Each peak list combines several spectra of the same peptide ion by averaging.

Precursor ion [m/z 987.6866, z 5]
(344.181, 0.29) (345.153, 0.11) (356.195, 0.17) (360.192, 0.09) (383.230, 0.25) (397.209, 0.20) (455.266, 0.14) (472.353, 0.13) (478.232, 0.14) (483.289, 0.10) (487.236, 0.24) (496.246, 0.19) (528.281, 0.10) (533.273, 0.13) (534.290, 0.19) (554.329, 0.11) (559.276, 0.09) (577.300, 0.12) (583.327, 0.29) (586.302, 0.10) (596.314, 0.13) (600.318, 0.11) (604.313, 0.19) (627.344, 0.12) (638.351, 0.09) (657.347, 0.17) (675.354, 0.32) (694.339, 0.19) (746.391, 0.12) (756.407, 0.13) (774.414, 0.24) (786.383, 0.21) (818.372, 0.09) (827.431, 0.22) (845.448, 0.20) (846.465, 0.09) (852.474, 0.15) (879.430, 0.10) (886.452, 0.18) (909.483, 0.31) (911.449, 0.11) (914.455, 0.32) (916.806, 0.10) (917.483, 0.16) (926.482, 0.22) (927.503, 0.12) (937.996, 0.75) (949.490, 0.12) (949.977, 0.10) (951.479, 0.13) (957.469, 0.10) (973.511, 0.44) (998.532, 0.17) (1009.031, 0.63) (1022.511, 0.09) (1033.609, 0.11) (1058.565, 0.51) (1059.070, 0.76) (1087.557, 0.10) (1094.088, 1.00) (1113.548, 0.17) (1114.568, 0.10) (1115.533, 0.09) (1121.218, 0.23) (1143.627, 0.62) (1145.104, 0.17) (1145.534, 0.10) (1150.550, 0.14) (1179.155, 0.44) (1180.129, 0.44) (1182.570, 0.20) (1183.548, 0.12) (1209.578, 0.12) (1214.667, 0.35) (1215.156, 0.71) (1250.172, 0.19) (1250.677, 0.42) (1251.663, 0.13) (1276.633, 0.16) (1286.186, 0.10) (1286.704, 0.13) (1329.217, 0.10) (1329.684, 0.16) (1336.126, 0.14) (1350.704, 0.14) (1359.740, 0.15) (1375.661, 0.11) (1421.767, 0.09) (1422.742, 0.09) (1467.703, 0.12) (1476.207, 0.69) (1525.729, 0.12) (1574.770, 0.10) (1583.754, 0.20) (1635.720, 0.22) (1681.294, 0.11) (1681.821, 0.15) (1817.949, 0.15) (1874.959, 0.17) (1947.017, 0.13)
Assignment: GVQAMLDAVIDYLPSPVDVPAINGILDDGKDTPAERHASDDEPFSAL, good, 90%
Molecular formula: C216H337N55O75S
Monoisotopic mass: 4933.3968 Da
Matched intensity: 16%
Species: Escherichia coli
Stretches of unproven order: G1-A4, D7-A8, V9-I10, P14-S15, P16-D18, P20-E42, P43-L47
Explained peaks: 356.195 b4, 487.236 b5, 534.290 y5, 600.318 b6, 786.383 b8, 998.532 b10, 1113.548 b11, 1114.568 b11 13C, 1121.218 y32+++, 1182.570 y34+++, 1276.633 b12, 1467.703 b42+++, 1476.207 y28++, 1525.729 y29++, 1574.770 y30-NH3++, 1681.294 y32++, 1681.821 y32++ 13C

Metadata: Species of origin: Escherichia coli. Fragmentation used: HCD.